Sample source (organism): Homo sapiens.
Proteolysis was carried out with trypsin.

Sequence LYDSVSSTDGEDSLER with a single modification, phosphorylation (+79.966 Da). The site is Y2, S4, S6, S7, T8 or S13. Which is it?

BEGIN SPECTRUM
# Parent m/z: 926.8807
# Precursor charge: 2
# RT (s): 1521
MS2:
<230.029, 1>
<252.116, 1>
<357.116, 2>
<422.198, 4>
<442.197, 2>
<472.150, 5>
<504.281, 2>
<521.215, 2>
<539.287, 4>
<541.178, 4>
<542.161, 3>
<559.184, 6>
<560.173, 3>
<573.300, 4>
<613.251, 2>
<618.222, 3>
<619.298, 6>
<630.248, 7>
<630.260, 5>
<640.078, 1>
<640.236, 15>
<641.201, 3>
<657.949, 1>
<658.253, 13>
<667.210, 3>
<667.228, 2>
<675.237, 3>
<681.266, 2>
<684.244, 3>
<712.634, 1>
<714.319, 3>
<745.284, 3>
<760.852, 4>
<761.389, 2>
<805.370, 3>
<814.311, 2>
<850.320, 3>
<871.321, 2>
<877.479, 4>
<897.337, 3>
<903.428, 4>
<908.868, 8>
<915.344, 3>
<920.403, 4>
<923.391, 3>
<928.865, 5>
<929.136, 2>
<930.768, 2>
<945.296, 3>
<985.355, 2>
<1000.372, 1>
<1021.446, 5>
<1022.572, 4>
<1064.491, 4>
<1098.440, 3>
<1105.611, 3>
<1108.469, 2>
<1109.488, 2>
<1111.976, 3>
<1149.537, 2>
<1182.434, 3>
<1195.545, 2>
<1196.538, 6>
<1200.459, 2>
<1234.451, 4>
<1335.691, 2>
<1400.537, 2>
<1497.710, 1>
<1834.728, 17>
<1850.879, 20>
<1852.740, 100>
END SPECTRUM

The site that agrees with b2 at 357.116 and b3 at 472.150 is Y2 and not S4. Y2 accounts for b3 at 472.150, b4 at 559.184 and b5 at 658.253, which S6 cannot do. b3 at 472.150, b4 at 559.184 and b5 at 658.253: consistent with Y2, not with S7. The modification resides on Y2; written in full, LY(ph)DSVSSTDGEDSLER.

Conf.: 0.99
Identified fragments: 357.116 [b2] | 472.150 [b3] | 504.281 [y4] | 541.178 [b4-H2O] | 559.184 [b4] | 619.298 [y5] | 630.260 [a5] | 640.236 [b5-H2O] | 658.253 [b5] | 745.284 [b6] | 805.370 [y7] | 814.311 [b7-H2O] | 915.344 [b8-H2O] | 920.403 [y8] | 1021.446 [y9] | 1108.469 [y10] | 1234.451 [b11]